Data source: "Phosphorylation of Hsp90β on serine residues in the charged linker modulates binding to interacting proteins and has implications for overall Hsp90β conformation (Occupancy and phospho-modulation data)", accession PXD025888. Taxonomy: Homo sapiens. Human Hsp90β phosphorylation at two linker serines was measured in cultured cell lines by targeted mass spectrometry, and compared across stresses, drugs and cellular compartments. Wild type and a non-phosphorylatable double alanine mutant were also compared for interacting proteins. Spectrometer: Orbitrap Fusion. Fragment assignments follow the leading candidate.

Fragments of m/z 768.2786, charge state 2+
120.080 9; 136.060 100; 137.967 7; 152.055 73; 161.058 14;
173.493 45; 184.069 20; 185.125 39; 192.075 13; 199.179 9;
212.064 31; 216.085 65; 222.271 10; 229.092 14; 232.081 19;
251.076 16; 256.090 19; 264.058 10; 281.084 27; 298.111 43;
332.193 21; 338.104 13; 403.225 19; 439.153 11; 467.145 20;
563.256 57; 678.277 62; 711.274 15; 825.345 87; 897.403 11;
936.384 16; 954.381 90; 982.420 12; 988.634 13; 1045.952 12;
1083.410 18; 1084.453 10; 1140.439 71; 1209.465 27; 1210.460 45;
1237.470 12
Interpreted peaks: y1 (185.125); y2 (332.193); y3 (403.225); y4 (563.256); y5 (678.277); y6 (825.345); y7 (954.381); y8 (1083.410); y9 (1140.439); b2 (229.092); y7-H2O (936.384); y10-H3PO4 (1209.465); b2-NH3 (212.064); b3-H3PO4 (298.111); immonium F (120.080)
Best candidate: NNS(ph)GEEFDC(cam)AFR(+10)
Estimated confidence: near certain, 99%
Not ruled out: none in contention
Elemental formula: C53[13C]6H85N14[15N]4O26PS | Intensity explained: 49% | Bond coverage: 10 of 11 | Source protein: RNA cytosine C(5)-methyltransferase NSUN2 (NSUN2, Q08J23) | Position in protein: 591-602 | Organism: Homo sapiens | Measured neutral mass: 1534.543 Da | Residues the ladder does not order: none